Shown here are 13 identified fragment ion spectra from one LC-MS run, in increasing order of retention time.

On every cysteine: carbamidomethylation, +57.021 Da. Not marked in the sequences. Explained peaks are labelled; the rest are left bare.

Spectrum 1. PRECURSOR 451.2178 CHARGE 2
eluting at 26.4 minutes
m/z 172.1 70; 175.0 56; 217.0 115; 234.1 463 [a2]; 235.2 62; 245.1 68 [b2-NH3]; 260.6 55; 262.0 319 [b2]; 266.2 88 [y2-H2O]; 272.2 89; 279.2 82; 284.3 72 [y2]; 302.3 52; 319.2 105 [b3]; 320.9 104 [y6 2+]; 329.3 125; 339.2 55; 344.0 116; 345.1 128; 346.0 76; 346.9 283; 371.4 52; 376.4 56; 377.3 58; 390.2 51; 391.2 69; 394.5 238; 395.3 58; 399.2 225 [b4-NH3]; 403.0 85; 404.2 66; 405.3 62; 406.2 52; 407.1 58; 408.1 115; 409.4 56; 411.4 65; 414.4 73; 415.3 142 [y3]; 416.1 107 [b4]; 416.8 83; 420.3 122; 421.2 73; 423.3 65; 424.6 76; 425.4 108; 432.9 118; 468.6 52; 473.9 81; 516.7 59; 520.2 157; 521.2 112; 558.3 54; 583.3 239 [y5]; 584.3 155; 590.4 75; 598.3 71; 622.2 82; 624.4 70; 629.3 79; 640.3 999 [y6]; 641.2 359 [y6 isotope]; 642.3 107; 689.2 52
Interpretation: NFGPAMHK
Confidence in the match: near certain
PTMs: none; Elemental formula: C40H60N12O10S; Intensity explained: 43%; Backbone bonds with an ion: 5 of 7; Precursor neutral mass: 900.421 Da

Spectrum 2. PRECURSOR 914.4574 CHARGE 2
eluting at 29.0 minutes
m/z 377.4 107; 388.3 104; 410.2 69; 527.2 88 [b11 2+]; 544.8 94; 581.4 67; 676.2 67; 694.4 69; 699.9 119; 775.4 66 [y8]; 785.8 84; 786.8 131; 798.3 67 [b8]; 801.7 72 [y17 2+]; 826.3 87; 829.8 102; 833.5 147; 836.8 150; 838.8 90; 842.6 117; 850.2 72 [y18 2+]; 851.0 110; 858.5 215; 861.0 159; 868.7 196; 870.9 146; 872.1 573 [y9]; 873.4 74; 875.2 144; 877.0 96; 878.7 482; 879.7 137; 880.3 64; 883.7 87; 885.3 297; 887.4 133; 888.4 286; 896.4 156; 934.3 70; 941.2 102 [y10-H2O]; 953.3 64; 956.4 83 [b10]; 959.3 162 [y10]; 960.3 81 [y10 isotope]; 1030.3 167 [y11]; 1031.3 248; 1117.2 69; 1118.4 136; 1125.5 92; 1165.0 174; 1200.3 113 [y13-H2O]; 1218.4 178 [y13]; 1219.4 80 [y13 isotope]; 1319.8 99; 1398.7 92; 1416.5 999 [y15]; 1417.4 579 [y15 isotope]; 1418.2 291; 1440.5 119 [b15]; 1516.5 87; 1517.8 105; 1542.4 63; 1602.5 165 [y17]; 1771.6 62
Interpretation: KPSVPTTSASPSANDAAAR
Confidence in the match: near certain
PTMs: none; Elemental formula: C75H126N24O29; Intensity explained: 38%; Backbone bonds with an ion: 9 of 18; Precursor neutral mass: 1826.900 Da

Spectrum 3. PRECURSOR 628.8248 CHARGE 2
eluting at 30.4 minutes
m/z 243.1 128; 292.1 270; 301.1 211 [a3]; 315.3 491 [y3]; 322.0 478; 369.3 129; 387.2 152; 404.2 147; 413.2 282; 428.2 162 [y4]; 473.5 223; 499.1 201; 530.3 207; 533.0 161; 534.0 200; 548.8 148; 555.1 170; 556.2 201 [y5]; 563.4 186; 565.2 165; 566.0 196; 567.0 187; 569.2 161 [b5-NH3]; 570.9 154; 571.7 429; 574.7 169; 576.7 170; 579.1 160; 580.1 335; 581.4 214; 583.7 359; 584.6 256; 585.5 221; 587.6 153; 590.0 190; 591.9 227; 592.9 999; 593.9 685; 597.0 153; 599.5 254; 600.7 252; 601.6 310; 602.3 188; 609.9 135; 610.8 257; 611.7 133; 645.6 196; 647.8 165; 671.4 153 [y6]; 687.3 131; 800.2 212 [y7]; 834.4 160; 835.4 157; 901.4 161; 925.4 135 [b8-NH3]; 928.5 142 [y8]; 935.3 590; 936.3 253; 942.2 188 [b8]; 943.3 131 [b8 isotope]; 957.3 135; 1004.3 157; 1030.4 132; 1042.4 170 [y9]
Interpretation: LTNQEDQLPAK
Confidence in the match: very likely
PTMs: none; Elemental formula: C53H89N15O20; Intensity explained: 16%; Backbone bonds with an ion: 7 of 10; Precursor neutral mass: 1255.635 Da

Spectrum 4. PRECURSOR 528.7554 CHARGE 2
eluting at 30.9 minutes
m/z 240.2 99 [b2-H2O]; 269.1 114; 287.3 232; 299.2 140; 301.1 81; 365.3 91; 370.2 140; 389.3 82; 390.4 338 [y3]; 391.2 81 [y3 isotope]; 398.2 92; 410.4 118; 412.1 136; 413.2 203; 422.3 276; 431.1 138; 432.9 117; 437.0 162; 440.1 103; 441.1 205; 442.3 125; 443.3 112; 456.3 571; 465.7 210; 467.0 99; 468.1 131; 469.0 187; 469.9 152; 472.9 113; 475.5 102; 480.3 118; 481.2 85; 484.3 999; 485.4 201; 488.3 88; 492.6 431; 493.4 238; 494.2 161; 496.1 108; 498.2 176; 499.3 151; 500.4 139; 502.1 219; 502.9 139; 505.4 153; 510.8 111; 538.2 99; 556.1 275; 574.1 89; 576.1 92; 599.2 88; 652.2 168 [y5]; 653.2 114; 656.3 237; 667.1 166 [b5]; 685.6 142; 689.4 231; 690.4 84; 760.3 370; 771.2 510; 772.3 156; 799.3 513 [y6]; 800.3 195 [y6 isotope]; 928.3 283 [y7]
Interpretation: KEFFDSQR
Confidence in the match: near certain
PTMs: none; Elemental formula: C47H69N13O15; Intensity explained: 15%; Backbone bonds with an ion: 4 of 7; Precursor neutral mass: 1055.496 Da

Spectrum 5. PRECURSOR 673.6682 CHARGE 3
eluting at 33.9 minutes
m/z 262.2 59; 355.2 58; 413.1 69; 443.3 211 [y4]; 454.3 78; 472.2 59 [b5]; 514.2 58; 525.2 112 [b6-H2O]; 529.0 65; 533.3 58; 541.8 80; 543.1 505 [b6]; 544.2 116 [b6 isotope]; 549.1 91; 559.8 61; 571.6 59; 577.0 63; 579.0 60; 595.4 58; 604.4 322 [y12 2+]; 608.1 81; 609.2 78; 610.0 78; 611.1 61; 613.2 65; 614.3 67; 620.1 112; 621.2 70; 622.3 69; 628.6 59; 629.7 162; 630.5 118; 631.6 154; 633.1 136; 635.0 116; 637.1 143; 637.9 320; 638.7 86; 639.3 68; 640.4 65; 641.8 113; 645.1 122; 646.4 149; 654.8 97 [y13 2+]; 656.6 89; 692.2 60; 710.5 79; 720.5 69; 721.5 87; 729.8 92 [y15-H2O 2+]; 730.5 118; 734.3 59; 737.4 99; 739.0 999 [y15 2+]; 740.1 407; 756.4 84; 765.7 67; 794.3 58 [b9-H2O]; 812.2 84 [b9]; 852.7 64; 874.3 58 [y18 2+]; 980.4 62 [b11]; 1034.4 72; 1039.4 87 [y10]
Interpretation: AAEEAAPATPAPTTPAEPAKQ
Confidence in the match: very likely
PTMs: none; Elemental formula: C87H139N23O32; Intensity explained: 38%; Backbone bonds with an ion: 7 of 20; Precursor neutral mass: 2017.983 Da

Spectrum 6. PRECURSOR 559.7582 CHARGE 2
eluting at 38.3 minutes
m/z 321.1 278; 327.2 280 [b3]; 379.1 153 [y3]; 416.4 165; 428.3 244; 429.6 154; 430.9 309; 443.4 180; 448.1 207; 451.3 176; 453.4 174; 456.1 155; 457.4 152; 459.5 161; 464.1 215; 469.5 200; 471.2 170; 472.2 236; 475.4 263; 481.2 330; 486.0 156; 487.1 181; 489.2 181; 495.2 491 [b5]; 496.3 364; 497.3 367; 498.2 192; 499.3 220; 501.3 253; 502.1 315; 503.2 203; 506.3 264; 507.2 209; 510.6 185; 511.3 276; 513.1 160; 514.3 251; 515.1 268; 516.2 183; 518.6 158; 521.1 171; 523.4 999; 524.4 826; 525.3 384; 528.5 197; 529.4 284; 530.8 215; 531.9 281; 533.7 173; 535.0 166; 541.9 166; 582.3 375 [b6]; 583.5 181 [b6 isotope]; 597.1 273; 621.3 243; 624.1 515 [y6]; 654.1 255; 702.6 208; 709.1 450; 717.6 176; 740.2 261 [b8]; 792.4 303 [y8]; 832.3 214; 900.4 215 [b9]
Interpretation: LVNPASSACEA
Confidence in the match: very likely
PTMs: only the fixed ones; Elemental formula: C45H75N13O18S; Intensity explained: 17%; Backbone bonds with an ion: 5 of 10; Precursor neutral mass: 1117.502 Da

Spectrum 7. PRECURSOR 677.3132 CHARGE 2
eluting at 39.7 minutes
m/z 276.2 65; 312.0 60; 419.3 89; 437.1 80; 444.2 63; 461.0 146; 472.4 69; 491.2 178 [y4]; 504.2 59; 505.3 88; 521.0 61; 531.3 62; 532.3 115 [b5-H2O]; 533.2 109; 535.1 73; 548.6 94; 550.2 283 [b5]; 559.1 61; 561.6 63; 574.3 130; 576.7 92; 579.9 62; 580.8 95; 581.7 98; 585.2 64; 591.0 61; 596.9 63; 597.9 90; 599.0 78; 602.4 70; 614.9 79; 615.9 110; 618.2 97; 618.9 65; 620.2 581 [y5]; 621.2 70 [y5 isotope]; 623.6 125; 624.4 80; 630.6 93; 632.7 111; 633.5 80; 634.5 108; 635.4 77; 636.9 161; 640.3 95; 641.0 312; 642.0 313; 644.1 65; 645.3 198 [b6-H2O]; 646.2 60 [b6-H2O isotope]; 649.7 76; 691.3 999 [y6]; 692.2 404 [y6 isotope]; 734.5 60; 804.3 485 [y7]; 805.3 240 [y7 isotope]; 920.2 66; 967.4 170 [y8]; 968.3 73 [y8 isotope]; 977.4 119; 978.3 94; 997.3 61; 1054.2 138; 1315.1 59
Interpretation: LDASYIAEDNSR
Confidence in the match: near certain
PTMs: none; Elemental formula: C56H88N16O23; Intensity explained: 45%; Backbone bonds with an ion: 5 of 11; Precursor neutral mass: 1352.612 Da

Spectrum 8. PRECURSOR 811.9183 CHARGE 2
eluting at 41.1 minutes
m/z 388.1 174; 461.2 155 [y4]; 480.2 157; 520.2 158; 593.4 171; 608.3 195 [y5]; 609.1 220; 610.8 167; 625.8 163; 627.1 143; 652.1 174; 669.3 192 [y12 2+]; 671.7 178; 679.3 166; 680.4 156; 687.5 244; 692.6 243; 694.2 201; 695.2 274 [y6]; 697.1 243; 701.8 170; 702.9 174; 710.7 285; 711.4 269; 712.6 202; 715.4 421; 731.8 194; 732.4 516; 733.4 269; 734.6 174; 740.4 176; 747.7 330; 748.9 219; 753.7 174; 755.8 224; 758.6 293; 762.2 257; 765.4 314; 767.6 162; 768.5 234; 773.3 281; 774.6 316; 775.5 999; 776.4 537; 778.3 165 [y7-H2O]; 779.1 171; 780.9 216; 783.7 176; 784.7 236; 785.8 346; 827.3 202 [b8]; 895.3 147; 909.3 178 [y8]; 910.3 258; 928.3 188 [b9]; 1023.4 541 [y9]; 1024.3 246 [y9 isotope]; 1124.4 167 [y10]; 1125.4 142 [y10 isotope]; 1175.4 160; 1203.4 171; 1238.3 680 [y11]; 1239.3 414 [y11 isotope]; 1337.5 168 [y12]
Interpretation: ALTVNTNITSM[+15.9949]SVQK
Confidence in the match: near certain
PTMs: oxidation on M11; Elemental formula: C67H119N19O25S; Intensity explained: 25%; Backbone bonds with an ion: 9 of 14; Precursor neutral mass: 1621.822 Da

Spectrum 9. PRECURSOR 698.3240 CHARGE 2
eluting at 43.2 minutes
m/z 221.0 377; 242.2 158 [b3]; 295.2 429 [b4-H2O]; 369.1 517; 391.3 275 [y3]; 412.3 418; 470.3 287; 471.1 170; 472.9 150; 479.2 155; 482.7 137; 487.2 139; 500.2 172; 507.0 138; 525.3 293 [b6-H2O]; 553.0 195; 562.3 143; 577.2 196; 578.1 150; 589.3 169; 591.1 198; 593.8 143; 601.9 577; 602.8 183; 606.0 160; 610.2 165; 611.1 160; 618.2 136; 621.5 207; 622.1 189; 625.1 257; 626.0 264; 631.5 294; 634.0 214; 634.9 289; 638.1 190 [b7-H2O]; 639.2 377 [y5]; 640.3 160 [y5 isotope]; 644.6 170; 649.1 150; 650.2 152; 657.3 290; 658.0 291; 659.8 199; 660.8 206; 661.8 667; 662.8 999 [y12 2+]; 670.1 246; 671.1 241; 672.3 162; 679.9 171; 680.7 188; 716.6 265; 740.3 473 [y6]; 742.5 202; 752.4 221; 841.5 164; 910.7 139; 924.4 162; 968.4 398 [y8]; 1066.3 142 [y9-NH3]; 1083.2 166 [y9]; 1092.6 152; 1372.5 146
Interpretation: AGLADDLTM[+15.9949]TM[+15.9949]PK
Confidence in the match: near certain
PTMs: oxidation on M9 and oxidation on M11; Elemental formula: C57H98N14O22S2; Intensity explained: 26%; Backbone bonds with an ion: 7 of 12; Precursor neutral mass: 1394.633 Da

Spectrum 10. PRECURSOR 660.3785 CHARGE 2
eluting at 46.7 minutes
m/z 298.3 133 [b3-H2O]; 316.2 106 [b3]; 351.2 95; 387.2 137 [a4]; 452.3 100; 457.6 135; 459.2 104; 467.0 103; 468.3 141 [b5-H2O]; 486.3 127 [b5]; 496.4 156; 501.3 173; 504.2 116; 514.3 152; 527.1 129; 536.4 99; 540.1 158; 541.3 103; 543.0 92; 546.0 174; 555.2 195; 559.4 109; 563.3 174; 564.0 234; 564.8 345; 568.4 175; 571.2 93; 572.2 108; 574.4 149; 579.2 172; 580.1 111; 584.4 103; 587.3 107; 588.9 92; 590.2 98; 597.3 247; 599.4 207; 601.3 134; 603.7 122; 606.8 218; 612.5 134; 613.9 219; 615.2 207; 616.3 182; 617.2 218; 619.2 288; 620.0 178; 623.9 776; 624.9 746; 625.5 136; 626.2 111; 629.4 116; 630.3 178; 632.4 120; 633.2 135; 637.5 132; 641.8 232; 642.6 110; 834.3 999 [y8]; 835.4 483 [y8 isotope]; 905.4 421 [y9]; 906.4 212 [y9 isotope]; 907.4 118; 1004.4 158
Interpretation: TTLVAPVTGYVAK
Confidence in the match: very likely
PTMs: none; Elemental formula: C61H102N14O18; Intensity explained: 22%; Backbone bonds with an ion: 3 of 12; Precursor neutral mass: 1318.742 Da

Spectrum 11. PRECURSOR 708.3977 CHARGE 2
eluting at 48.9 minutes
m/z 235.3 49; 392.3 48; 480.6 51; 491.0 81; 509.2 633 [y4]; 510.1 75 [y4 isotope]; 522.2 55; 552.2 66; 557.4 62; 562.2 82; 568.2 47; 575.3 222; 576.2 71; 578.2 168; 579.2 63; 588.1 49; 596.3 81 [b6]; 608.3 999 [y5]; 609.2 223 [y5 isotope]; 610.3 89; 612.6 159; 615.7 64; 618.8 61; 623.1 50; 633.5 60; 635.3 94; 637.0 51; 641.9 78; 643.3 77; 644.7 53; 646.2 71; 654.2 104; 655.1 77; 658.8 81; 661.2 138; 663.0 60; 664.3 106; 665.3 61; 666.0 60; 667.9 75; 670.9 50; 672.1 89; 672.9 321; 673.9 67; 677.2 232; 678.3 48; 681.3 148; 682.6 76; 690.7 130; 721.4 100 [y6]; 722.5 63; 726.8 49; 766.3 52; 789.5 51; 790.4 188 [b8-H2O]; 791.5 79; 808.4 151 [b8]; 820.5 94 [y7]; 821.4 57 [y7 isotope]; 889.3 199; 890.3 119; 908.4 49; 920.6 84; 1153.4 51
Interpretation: SLPAQVVLVPHQQ
Confidence in the match: near certain
PTMs: none; Elemental formula: C64H106N18O18; Intensity explained: 35%; Backbone bonds with an ion: 4 of 12; Precursor neutral mass: 1414.781 Da

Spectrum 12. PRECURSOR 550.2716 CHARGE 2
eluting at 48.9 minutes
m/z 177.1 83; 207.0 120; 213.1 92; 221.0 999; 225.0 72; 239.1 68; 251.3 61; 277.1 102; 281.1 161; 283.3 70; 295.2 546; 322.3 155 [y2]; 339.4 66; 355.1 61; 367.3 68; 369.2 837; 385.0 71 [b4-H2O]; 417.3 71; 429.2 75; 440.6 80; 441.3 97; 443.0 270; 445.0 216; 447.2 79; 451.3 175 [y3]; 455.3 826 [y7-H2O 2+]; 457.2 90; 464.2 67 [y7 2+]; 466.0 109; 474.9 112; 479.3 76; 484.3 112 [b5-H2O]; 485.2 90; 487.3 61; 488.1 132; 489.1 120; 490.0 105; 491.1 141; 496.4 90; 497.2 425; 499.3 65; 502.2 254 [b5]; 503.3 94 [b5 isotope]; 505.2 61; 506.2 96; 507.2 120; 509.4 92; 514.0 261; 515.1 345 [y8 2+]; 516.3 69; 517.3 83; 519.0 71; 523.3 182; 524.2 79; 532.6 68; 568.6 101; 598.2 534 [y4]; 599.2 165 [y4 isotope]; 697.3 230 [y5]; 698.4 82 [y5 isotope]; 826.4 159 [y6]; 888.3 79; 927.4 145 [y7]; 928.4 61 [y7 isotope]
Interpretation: ATTEVFEFR
Confidence in the match: near certain
PTMs: none; Elemental formula: C50H74N12O16; Intensity explained: 32%; Backbone bonds with an ion: 7 of 8; Precursor neutral mass: 1098.529 Da

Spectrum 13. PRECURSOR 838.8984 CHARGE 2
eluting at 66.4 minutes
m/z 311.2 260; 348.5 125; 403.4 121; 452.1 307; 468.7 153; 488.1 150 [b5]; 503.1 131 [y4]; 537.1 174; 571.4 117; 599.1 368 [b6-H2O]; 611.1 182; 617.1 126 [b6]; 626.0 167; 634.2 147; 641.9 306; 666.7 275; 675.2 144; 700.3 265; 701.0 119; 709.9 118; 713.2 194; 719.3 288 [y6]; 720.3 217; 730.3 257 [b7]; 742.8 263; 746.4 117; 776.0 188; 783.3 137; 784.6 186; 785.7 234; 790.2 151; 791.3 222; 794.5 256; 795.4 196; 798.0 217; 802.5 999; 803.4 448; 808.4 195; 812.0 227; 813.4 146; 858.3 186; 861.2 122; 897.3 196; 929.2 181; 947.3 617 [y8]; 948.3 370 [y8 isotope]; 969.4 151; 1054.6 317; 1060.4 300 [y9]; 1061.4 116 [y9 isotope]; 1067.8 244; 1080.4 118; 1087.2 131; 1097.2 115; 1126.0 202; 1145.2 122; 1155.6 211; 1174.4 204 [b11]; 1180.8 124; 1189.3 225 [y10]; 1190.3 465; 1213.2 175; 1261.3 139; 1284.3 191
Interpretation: EDATAEILDSEGWLK
Confidence in the match: very likely
PTMs: none; Elemental formula: C73H113N17O28; Intensity explained: 22%; Backbone bonds with an ion: 5 of 14; Precursor neutral mass: 1675.782 Da

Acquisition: Sample origin: Pseudomonas putida KT2440. Sample details: strain: KT2440; material: PHA granules; medium: M63 nitrogen-limited minimal medium with 15 mM sodium octanoate; time: 24 hours; extract: glycerol gradient granule isolation. The proteins were cleaved with trypsin. Recorded with CID fragmentation (instrument: LTQ Orbitrap Velos). The fragment scans are low resolution (about ±0.5 m/z).